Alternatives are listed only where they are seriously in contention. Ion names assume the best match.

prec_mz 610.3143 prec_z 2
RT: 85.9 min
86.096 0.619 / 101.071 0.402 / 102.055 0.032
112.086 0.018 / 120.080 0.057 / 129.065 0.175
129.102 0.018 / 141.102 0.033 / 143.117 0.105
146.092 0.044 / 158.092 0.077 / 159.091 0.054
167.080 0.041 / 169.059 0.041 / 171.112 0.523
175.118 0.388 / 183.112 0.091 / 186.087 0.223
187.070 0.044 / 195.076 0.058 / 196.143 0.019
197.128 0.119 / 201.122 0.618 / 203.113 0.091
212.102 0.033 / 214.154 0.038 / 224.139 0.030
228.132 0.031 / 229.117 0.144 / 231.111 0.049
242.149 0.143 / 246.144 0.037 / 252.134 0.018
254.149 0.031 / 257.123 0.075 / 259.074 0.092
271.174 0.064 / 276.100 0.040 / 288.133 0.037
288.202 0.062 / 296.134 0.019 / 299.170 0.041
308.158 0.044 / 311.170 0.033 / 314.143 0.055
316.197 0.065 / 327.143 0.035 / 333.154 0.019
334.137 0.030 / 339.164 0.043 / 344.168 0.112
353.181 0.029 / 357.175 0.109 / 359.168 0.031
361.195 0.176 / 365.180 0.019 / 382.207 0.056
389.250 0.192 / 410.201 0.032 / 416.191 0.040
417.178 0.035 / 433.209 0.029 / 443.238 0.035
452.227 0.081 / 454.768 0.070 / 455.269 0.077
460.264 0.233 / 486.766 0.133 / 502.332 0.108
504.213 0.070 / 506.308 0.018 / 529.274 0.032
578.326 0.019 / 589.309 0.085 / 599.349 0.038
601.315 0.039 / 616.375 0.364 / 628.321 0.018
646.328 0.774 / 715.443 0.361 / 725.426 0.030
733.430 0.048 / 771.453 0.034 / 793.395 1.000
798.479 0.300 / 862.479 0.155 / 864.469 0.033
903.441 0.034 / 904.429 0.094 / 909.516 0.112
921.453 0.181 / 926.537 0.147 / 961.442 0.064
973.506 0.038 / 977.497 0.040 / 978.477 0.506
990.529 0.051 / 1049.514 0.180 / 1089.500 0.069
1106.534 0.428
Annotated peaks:
175.12,y1
361.20,y2
460.26,y3
589.31,y4
646.33,y5
793.40,y6
921.45,y7
978.48,y8
1049.51,y9
1106.53,y10
171.11,b2
242.15,b3
299.17,b4
158.09,y1-NH3
344.17,y2-NH3
443.24,y3-NH3
628.32,y5-H2O
903.44,y7-H2O
904.43,y7-NH3
452.23,y7-H2O^2+
961.44,y8-NH3
1089.50,y10-NH3
224.14,b3-H2O
410.20,b5-NH3
143.12,a2
214.15,a3
271.17,a4
129.07,internal GA
169.06,internal GE-H2O
186.09,internal GQ
187.07,internal GE
257.12,internal AGQ
314.14,internal GAGQ
333.15,internal GQF
334.14,internal FGE
433.21,internal FGEV
86.10,imm(L/I)
101.07,imm(Q)
102.06,imm(E)
112.09,imm(R-NH3)
120.08,imm(F)
159.09,imm(W)
First choice: LGAGQFGEVWR
Reliability: 0.99
Modified residues: none
Theoretical neutral mass: 1218.6146 Da
Precursor error: -0.4 ppm
Intensity explained: 61%
Bond coverage: 10 of 10
Observed mass: 1218.614 Da
Stretches of unproven order: none
Probable second peptide in the scan: DLQM[Oxidation]VNITLR (2+, m/z 609.83): b2 229.12, y2 288.20, b3 357.18, y3 389.25, y4 502.33, b4 504.21, y5 616.38, y6 715.44, y7 862.48, y8 990.53

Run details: Sample from Mytilus edulis. Sample conditions: material: digestive gland mitochondria; extract: phosphoprotein enrichment; treatment: normoxic control. Enzyme: trypsin. Measured on Q Exactive.